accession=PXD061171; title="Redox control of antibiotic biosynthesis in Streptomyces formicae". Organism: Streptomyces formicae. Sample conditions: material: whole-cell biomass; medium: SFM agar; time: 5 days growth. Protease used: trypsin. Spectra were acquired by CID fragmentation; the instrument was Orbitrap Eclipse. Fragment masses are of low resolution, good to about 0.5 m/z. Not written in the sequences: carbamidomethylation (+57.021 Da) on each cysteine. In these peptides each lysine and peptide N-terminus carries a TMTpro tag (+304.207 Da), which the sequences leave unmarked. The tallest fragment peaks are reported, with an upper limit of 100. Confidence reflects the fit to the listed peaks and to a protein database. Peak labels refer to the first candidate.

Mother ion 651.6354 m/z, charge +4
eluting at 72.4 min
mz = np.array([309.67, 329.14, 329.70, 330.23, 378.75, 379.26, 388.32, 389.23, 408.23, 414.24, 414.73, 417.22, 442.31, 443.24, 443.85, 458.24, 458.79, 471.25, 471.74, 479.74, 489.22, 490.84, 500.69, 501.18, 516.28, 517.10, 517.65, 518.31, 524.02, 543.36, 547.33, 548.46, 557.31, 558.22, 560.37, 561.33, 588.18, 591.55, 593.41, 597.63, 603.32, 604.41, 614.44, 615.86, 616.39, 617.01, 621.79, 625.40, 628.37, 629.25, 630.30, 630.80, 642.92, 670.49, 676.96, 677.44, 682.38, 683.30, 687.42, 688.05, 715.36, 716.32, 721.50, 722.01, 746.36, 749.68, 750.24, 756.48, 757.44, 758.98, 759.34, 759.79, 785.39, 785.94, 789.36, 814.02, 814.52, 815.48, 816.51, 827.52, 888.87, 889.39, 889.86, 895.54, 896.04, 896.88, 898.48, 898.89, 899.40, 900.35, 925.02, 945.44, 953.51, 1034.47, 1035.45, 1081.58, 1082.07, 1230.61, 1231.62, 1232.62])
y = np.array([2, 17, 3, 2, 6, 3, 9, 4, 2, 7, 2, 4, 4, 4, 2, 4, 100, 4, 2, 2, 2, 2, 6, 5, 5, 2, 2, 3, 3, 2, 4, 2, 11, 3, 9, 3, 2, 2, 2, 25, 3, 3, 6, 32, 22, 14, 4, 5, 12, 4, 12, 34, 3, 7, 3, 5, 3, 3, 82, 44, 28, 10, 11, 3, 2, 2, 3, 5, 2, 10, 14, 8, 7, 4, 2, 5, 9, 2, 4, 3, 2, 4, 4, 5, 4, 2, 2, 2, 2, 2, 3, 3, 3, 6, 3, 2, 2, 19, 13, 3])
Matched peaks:
329.14: y3 +PGR
442.31: y4 +I
557.31: y5 +D
628.37: y6 +A
715.36: y7 +S
814.52: y8 +V
1034.47: y10 +GY
1230.61: y12 +PV
615.86: y12(2+)
560.37: b3 +LAA
756.48: b5 +PV
827.52: b6 +A
687.42: b8(2+) +NK
814.02: b11(2+) +PVG
895.54: b12(2+) +Y
1081.58: b16(2+)
558.22: y5 M+1
561.33: b3 M+1
629.25: y6 M+1
716.32: y7 M+1
757.44: b5 M+1
815.48: y8 M+1
1035.45: y10 M+1
1231.62: y12 M+1
Match: LAAPVANKPVGYVSADIPGR
Conf.: 0.99
Theoretical neutral mass: 2602.5092 Da | Intensity explained: 36% | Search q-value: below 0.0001 | Protein's organism: Streptomyces formicae | Precursor neutral mass: 2602.512 Da